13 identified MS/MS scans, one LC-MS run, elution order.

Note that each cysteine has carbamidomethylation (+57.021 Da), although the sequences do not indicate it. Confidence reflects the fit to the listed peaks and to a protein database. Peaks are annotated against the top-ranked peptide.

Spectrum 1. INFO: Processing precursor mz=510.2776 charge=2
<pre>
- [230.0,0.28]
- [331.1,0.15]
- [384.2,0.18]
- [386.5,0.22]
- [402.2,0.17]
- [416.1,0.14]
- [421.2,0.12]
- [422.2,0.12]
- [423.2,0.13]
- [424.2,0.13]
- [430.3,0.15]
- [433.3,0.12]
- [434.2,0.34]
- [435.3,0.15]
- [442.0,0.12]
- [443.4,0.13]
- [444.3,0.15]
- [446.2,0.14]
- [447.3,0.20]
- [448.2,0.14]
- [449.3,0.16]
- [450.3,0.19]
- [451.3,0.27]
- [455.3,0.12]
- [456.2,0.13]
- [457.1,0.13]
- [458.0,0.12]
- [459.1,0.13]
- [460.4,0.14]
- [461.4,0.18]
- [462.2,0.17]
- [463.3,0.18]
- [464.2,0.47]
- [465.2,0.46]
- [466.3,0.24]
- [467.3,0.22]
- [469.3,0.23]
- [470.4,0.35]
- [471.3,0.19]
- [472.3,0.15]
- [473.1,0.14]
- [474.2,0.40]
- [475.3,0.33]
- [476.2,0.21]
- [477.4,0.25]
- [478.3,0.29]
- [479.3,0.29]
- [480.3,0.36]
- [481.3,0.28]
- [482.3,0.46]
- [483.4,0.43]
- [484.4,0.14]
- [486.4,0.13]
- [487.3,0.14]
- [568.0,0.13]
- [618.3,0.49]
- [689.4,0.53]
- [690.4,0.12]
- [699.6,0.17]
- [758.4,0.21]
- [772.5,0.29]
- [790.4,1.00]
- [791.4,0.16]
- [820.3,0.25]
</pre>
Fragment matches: y4 434.2, y6 618.3, y7 689.4, y8 790.4, b2 230.0, b3 331.1, b4 402.2, b8 758.4, y4-H2O 416.1, b4-H2O 384.2, y7 isotope 690.4, y8 isotope 791.4
Proposed peptide: TQTAIATASR
Confidence: 0.98
Other possibilities: none found
Modified residues: none; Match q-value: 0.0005

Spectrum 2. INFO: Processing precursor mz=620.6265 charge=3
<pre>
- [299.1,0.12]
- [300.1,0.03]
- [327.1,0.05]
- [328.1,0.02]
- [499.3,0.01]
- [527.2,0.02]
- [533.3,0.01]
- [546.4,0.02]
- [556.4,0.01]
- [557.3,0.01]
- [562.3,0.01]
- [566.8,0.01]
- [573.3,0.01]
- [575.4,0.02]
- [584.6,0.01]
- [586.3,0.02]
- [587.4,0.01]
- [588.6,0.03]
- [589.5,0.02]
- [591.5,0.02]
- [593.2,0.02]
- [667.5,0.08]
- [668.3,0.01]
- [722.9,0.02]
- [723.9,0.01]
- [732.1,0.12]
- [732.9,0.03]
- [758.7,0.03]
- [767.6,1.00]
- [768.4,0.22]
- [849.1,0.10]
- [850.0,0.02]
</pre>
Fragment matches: y9++ 546.4, y11++ 667.5, y12++ 732.1, y13++ 767.6, y14++ 849.1, b2 327.1, y12-H2O++ 722.9, a2 299.1
Proposed peptide: YYAEIETNTEEQKNK
Confidence: 0.90
Other possibilities: none found
Modified residues: none; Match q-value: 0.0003

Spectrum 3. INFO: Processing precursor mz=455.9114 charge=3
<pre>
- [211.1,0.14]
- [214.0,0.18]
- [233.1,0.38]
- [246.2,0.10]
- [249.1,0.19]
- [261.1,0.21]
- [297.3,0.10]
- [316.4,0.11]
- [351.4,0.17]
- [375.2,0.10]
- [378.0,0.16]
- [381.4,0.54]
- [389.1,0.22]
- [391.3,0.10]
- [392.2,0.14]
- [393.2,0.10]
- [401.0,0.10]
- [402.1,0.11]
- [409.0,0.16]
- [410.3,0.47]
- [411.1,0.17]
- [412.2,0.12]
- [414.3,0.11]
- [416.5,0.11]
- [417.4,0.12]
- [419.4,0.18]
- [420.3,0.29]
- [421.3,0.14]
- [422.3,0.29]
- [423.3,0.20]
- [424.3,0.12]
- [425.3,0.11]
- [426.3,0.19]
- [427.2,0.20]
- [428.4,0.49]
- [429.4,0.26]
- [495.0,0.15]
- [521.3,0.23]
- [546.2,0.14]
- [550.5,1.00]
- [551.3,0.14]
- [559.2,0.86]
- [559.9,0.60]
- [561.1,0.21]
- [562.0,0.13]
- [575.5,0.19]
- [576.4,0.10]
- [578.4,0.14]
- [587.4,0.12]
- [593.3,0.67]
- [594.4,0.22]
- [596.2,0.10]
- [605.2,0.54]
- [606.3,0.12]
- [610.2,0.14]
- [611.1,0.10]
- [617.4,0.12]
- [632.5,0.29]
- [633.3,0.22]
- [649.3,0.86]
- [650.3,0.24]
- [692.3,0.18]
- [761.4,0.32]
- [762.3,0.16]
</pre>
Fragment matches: y2 246.2, y5 593.3, y7 761.4, y7++ 381.4, y9++ 495.0, y10++ 559.2, b2 249.1, b5 605.2, b11++ 610.2, y5 isotope 594.4, b5 isotope 606.3, y7 isotope 762.3
Proposed peptide: TM[+15.9949]EINPAHPIVK
Confidence: 0.99
Other possibilities: none found
Modified residues: oxidation on M2; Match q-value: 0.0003

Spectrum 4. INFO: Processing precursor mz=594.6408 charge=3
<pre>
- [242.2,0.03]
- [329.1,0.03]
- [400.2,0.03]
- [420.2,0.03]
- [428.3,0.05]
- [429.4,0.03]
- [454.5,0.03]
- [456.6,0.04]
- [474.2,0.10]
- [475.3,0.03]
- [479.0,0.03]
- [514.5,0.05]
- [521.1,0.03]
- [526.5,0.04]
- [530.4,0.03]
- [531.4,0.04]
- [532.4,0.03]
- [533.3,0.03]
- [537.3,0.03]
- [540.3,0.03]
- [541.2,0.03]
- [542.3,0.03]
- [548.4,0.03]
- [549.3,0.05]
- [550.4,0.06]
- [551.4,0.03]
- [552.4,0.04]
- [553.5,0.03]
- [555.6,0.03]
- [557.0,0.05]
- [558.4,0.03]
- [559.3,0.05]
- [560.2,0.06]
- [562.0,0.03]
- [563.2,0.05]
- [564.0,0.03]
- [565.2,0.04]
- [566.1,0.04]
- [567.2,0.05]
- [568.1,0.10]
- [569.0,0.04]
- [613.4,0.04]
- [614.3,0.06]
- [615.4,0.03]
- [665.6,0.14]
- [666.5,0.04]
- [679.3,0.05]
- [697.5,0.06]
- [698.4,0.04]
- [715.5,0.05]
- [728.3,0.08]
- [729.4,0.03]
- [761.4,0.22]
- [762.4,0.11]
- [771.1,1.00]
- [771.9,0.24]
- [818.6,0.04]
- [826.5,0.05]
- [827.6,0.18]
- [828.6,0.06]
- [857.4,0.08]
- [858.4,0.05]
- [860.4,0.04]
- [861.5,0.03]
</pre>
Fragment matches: y5 613.4, y6 728.3, y7 857.4, y11++ 665.6, y13++ 771.1, y14++ 827.6, b2 242.2, b5 550.4, b6 679.3, b7 826.5, b5-NH3 533.3, y6 isotope 729.4, y7 isotope 858.4
Proposed peptide: KIPNPEFVEDSELHK
Confidence: 0.99
Other possibilities: none found
Modified residues: none; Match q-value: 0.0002

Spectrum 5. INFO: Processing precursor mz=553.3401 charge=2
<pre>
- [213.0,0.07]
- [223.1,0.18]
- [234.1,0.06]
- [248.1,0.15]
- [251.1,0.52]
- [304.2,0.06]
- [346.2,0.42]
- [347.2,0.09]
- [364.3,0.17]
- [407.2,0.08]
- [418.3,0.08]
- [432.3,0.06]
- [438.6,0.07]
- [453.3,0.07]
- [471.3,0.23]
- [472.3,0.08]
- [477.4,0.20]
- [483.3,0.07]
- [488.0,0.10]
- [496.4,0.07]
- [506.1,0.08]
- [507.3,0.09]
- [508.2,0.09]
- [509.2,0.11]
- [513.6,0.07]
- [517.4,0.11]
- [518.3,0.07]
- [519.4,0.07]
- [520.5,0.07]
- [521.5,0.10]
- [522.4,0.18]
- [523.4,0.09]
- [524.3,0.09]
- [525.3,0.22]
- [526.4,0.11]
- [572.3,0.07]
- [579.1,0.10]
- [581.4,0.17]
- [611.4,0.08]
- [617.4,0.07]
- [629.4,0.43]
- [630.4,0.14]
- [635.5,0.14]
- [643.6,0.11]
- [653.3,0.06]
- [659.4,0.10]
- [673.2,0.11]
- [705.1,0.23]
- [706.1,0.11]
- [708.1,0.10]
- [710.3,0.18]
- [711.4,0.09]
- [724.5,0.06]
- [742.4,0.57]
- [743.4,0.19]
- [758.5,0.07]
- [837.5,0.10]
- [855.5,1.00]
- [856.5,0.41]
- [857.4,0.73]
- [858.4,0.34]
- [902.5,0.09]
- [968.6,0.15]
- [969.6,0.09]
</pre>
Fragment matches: y5 471.3, y6 572.3, y7 629.4, y8 742.4, y9 855.5, y10 968.6, b2 251.1, b3 364.3, b4 477.4, b6 635.5, b9 902.5, y5-H2O 453.3, y7-H2O 611.4, y8-H2O 724.5, y9-H2O 837.5, b2-NH3 234.1, b3-H2O 346.2, b6-H2O 617.4, a2 223.1, y5 isotope 472.3, y7 isotope 630.4, y8 isotope 743.4, y9 isotope 856.5, y10 isotope 969.6
Proposed peptide: HLLIGTPGIGK
Confidence: 0.99
Other possibilities: none found
Modified residues: none; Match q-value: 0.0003

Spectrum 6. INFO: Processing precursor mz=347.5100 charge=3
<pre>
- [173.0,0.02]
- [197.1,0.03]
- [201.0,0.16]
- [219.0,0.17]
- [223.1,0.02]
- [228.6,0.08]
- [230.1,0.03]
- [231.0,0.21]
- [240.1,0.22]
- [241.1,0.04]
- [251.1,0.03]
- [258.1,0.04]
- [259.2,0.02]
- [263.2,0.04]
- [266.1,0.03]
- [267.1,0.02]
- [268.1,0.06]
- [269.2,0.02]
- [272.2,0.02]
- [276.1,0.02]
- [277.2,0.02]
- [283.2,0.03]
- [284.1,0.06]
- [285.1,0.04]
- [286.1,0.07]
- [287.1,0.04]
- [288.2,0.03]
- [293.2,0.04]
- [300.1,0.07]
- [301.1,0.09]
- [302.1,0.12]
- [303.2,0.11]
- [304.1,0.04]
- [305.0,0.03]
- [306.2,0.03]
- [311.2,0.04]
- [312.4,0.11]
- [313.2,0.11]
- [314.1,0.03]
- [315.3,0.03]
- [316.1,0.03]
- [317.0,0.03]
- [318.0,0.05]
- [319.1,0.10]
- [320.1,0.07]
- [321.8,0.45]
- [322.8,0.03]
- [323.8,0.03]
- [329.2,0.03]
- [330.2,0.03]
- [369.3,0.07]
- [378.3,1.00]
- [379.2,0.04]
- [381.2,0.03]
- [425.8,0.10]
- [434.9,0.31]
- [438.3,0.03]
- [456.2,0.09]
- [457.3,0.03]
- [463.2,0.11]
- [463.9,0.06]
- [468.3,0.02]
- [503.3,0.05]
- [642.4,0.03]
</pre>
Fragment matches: y4 456.2, y4++ 228.6, y6++ 378.3, y7++ 434.9, y8++ 463.2, b2 173.0, b3 286.1, y7-H2O++ 425.8, y5++ or b6++ 321.8, y4 isotope 457.3
Proposed peptide: DGLLWGDHK
Confidence: 0.99
Other possibilities: none found
Modified residues: none; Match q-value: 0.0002

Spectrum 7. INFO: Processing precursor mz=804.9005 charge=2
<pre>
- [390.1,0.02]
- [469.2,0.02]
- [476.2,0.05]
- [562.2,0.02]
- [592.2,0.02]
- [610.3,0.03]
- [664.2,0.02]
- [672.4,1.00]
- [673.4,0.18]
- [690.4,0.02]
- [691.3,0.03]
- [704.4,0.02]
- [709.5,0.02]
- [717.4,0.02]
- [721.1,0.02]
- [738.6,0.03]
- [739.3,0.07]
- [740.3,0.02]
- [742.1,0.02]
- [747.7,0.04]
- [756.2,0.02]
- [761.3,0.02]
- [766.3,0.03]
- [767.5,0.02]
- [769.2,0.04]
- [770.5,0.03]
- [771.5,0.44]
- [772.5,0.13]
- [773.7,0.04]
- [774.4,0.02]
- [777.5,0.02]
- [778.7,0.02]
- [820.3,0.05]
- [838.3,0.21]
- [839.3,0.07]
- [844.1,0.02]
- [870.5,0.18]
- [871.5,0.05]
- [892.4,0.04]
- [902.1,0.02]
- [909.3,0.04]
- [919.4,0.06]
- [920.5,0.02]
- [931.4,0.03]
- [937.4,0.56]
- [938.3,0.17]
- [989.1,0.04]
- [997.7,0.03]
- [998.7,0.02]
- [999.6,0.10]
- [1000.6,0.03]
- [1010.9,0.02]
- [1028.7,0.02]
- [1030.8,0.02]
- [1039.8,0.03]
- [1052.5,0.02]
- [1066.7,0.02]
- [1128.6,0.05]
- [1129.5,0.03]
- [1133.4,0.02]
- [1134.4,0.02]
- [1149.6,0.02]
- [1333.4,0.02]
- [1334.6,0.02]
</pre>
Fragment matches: y4 476.2, y6 672.4, y7 771.5, y8 870.5, y9 999.6, y10 1128.6, b5 610.3, b6 739.3, b7 838.3, b8 937.4, b10 1133.4, b5-H2O 592.2, b6-H2O 721.1, b7-H2O 820.3, b8-H2O 919.4, a8 909.3, y6 isotope 673.4, b6 isotope 740.3, y7 isotope 772.5, b7 isotope 839.3, y8 isotope 871.5, b8-H2O isotope 920.5, b8 isotope 938.3, y9 isotope 1000.6, y10 isotope 1129.5, b10 isotope 1134.4
Proposed peptide: GYMEEEVVPVTVTR
Confidence: 0.99
Other possibilities: none found
Modified residues: none; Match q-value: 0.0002

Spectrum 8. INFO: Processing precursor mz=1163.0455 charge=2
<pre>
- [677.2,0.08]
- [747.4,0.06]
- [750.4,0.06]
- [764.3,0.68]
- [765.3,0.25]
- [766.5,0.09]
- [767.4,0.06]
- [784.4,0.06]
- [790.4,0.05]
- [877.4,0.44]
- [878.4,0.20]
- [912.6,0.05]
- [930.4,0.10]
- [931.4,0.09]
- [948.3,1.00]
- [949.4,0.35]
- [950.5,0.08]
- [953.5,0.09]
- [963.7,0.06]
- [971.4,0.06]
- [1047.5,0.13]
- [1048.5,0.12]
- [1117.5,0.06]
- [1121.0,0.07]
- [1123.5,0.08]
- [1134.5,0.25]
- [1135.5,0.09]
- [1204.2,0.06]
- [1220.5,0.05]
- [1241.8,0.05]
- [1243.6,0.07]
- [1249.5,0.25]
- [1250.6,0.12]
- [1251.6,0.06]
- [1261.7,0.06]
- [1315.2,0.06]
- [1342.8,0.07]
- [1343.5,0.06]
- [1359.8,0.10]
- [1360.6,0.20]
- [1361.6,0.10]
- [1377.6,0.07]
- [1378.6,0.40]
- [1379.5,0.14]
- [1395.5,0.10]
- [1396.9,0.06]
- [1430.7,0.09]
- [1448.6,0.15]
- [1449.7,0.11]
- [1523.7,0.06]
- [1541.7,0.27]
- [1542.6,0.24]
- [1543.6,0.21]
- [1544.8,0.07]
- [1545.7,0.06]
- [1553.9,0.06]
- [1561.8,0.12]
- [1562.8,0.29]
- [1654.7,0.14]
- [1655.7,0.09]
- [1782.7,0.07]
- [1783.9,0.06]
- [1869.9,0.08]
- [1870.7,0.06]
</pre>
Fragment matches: y6 677.2, y7 764.3, y8 877.4, y9 948.3, y10 1047.5, y11 1134.5, y12 1249.5, y13 1378.6, y14 1541.7, y15 1654.7, y16 1782.7, y17 1869.9, b7 784.4, b12 1377.6, b13 1448.6, b14 1561.8, y11-NH3 1117.5, y14-H2O 1523.7, b11-NH3 1261.7, b13-H2O 1430.7, b8-NH3 or y9-H2O 930.4, b12-NH3 or y13-H2O 1360.6, y7 isotope 765.3, y8 isotope 878.4, y9 isotope 949.4, y11 isotope 1135.5, y12 isotope 1250.6, y13 isotope 1379.5, b13 isotope 1449.7, y14 isotope 1542.6, y15 isotope 1655.7, y16 isotope 1783.9
Proposed peptide: LDNLSQLYEDSVALSNSDEGR
Confidence: 0.99
Other possibilities: none found
Modified residues: none; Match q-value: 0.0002

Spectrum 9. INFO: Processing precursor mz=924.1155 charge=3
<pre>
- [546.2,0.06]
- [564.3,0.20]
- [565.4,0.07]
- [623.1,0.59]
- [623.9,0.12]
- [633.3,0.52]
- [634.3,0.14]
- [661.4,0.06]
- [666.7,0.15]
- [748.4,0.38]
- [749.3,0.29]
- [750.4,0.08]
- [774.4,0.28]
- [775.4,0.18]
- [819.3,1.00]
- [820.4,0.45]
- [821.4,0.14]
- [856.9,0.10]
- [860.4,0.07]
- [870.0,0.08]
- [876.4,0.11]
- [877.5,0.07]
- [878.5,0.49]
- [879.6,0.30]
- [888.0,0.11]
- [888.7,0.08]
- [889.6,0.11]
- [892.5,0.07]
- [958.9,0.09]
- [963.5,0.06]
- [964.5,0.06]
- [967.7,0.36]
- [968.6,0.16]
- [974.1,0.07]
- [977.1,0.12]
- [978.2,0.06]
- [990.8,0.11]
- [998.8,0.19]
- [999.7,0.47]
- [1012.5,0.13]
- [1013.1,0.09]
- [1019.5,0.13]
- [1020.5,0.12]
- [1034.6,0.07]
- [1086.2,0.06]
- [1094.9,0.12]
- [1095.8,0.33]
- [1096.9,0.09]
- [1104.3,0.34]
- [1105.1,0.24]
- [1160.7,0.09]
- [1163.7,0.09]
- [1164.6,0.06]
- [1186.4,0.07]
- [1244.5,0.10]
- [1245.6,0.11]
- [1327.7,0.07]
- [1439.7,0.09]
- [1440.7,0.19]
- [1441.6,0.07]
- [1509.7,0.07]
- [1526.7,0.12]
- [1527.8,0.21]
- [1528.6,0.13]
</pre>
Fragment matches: y5 633.3, y6 748.4, y7 819.3, y9 1019.5, y12 1244.5, y12++ 623.1, y13++ 666.7, y18++ 998.8, y20++ 1104.3, b5 564.3, b6 661.4, b7 774.4, b9 1034.6, b10 1163.7, b12 1439.7, b13 1526.7, b16++ 876.4, b19++ 1012.5, b18-H2O++ 967.7, b5 isotope 565.4, y5 isotope 634.3, b7 isotope 775.4, y7 isotope 820.4, b10 isotope 1164.6
Proposed peptide: ALTDYPLPYEYLSPGATVADPTCQK
Confidence: 0.99
Other possibilities: none found
Modified residues: only the fixed ones; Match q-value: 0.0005

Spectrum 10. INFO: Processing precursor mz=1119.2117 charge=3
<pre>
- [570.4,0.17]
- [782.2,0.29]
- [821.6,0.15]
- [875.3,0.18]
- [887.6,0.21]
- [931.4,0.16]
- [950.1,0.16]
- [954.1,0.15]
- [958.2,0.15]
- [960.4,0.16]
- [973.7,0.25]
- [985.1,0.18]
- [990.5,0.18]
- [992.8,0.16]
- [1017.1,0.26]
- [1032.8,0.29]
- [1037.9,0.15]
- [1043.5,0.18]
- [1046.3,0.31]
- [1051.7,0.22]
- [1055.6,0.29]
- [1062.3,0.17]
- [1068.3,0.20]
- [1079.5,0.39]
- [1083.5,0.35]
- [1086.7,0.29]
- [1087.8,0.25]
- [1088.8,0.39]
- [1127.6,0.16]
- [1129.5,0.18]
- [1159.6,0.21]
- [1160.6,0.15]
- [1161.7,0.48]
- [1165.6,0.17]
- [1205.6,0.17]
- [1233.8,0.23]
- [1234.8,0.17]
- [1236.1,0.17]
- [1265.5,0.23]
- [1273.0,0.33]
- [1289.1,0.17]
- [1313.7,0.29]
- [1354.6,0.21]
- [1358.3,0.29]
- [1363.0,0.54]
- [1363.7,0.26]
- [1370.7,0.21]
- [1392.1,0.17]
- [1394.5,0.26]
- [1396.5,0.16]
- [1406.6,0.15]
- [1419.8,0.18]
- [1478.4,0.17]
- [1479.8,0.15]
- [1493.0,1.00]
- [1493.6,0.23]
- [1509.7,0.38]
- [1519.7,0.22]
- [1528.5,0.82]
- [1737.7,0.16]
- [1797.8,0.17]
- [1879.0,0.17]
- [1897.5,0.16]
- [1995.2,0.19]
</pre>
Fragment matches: y10 973.7, y11 1086.7, y12 1233.8, y14 1509.7, y24++ 1265.5, y26++ 1358.3, b6 570.4, b12 1159.6, b21++ 1062.3, b30++ 1528.5, b27++ or y13 1363.0, y29++ or b29++ 1493.0, y11 isotope 1087.8, b12 isotope 1160.6, y12 isotope 1234.8
Proposed peptide: NGVTVVAEGANM[+15.9949]PTTTDATM[+15.9949]EFINAGVLFAPGK
Confidence: 0.90
Other possibilities: none found
Modified residues: oxidation on M12 and oxidation on M20; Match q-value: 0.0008

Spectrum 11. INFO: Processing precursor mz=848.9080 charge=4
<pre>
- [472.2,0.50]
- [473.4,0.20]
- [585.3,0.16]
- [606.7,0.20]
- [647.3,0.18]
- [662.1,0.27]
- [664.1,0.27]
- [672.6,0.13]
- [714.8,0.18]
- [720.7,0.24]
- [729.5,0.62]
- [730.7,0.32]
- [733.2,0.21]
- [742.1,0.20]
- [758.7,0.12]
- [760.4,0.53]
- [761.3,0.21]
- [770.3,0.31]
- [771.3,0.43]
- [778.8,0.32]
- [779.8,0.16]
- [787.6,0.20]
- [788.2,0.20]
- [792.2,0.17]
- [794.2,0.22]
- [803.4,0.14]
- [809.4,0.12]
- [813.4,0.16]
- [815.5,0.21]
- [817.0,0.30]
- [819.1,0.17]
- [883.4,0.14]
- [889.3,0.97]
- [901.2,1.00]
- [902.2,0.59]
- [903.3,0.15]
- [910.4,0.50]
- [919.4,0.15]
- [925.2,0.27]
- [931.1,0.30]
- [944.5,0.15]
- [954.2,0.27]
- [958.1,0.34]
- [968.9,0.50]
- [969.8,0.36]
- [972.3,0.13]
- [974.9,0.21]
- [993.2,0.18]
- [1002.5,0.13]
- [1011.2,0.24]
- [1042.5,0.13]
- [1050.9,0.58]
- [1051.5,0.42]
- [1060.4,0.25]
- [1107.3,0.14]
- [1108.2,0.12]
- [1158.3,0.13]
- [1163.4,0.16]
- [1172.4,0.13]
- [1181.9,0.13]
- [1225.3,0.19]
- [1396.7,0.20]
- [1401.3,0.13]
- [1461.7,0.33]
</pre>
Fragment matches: y4 472.2, y5 585.3, y7 729.5, y9 944.5, y18++ 1002.5, b7 647.3, b8 760.4, b15 1461.7, b16++ 788.2, b18++ 919.4, b19++ 968.9, b23++ 1225.3, y8-NH3 813.4, y4 isotope 473.4, y7 isotope 730.7, b8 isotope 761.3
Proposed peptide: TGSSQDALSADEIDALFDVLDRENTGSIPAER
Confidence: 0.90
Other possibilities: none found
Modified residues: none; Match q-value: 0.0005

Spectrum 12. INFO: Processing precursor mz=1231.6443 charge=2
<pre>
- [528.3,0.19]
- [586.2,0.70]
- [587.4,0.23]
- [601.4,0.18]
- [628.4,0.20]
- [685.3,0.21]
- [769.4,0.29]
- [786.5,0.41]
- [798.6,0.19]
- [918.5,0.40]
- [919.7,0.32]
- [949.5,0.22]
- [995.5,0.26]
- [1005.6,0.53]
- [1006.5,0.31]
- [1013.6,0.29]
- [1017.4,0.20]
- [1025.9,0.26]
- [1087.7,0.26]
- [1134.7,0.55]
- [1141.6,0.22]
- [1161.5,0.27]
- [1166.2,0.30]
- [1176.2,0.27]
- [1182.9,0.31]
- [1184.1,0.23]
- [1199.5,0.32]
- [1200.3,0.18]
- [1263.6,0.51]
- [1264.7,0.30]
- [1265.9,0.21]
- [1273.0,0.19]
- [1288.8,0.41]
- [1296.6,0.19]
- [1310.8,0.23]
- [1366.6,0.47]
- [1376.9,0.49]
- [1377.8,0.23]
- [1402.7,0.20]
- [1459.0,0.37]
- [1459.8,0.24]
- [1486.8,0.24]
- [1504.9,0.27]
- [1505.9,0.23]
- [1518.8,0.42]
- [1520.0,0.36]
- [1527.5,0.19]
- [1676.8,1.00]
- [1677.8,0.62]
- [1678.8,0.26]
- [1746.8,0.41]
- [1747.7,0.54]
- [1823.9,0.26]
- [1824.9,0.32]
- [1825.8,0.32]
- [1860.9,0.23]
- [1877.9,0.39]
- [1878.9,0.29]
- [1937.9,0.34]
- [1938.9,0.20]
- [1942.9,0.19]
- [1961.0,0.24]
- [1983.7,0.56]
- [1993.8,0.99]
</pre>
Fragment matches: y8 918.5, y9 1005.6, y10 1134.7, y11 1263.6, y12 1376.9, y13 1504.9, y15 1676.8, y16 1823.9, y18++ 1025.9, b7 786.5, b11 1199.5, y13-H2O 1486.8, b7-NH3 769.4, b12-H2O 1310.8, y9 isotope 1006.5, y11 isotope 1264.7, y12 isotope 1377.8, y13 isotope 1505.9, y15 isotope 1677.8, y16 isotope 1824.9
Proposed peptide: NIGQLLFGDQLEESPYEVAVLK
Confidence: 0.90
Other possibilities: none found
Modified residues: none; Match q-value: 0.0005

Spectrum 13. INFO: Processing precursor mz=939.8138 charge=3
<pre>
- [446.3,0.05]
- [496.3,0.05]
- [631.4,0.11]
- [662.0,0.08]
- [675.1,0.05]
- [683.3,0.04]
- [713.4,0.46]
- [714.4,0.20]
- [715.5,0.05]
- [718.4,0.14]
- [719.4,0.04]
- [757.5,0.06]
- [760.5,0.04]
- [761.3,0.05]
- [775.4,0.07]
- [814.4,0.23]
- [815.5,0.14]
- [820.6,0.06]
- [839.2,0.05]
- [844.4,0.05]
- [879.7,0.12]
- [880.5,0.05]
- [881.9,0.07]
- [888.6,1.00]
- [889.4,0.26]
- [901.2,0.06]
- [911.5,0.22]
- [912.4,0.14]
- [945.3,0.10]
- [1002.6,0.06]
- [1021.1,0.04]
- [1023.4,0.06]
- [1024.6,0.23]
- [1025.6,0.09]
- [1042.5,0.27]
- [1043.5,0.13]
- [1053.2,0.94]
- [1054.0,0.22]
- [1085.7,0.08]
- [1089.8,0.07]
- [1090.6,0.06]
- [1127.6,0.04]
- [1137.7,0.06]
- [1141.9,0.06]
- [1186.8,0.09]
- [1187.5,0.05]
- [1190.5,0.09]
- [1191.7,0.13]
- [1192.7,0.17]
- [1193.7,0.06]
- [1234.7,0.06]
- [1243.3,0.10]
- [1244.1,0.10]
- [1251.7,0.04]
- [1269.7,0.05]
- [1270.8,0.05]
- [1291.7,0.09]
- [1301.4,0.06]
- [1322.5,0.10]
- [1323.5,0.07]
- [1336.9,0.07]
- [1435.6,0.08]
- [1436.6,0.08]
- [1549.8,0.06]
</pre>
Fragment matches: y4 446.3, y7 713.4, y8 814.4, y10 1042.5, y12 1269.7, b6 631.4, b7 760.5, b12 1322.5, b13 1435.6, b13++ 718.4, b16++ 888.6, b17++ 945.3, b18++ 1002.6, b19++ 1053.2, b22++ 1186.8, b23++ 1243.3, y9-H2O 911.5, y10-H2O 1024.6, y11-H2O 1137.7, y12-H2O 1251.7, b16-H2O++ 879.7, b24-H2O++ 1291.7, y7 isotope 714.4, y8 isotope 815.5, y10-H2O isotope 1025.6, y10 isotope 1043.5, y12 isotope 1270.8, b12 isotope 1323.5, b13 isotope 1436.6
Proposed peptide: VTGM[+15.9949]LLEM[+15.9949]DNGEILNLLDTPGLLDAK
Confidence: 0.90
Other possibilities: none found
Modified residues: oxidation on M4 and oxidation on M8; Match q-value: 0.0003

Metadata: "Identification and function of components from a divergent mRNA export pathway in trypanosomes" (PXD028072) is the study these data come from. In terms of species, the sample is from Trypanosoma cruzi Dm28c. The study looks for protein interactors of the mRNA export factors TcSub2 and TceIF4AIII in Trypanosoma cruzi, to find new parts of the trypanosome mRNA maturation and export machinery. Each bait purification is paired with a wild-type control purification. Sample details: strain: Dm28c; genotype: wild type. Digestion enzyme: trypsin. Acquisition was done on LTQ Orbitrap XL ETD. Fragment m/z values are accurate only to about 0.5.